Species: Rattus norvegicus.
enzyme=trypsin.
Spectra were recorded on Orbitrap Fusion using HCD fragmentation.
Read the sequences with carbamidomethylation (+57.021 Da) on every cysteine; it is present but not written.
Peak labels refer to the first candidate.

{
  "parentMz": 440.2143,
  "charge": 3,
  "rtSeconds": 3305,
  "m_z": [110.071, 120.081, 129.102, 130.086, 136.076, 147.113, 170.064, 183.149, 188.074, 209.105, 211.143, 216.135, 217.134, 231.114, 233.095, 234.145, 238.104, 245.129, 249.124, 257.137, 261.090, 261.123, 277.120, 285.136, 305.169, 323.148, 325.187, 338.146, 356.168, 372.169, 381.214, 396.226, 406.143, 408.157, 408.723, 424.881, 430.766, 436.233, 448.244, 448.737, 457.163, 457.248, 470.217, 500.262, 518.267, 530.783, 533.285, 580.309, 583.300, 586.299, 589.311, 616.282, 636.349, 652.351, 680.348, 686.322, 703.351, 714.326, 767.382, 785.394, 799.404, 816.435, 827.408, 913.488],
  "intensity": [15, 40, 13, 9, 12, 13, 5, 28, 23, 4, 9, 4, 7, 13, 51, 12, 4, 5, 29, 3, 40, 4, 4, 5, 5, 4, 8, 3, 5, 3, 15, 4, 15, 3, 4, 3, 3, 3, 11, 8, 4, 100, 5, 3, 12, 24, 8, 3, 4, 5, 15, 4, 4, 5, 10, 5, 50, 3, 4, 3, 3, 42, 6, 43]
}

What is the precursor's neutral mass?
Result 1317.621 Da; calc: (m/z − 1.00728) × 3.

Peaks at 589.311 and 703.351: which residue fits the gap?
For a gap of 114.040, the match is asparagine (N), with residue mass 114.043.

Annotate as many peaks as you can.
{"147.113": "y1", "234.145": "y2", "381.214": "y3", "518.267": "y4", "589.311": "y5", "703.351": "y6", "816.435": "y7", "408.723": "y7²⁺", "913.488": "y8", "457.248": "y8²⁺", "305.169": "y8³⁺", "530.783": "y9²⁺", "586.299": "y10²⁺", "406.143": "b3", "616.282": "b5", "129.102": "y1-H2O", "130.086": "y1-NH3", "216.135": "y2-H2O", "500.262": "y4-H2O", "686.322": "y6-NH3", "799.404": "y7-NH3", "448.244": "y8-H2O²⁺", "448.737": "y8-NH3²⁺", "183.149": "internal-PL-CO", "209.105": "internal-AH", "211.143": "internal-PL", "217.134": "internal-FP-CO", "245.129": "internal-FP", "285.136": "internal-HF", "323.148": "internal-NAH", "325.187": "internal-PLN", "372.169": "internal-HFS", "396.226": "internal-PLNA", "436.233": "internal-LNAH", "470.217": "internal-NAHF", "533.285": "internal-PLNAH", "680.348": "internal-PLNAHF", "110.071": "imm H", "120.081": "imm F"}

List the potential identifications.
M(+15.99)E(-18.01)FPLNAHFSK, highly likely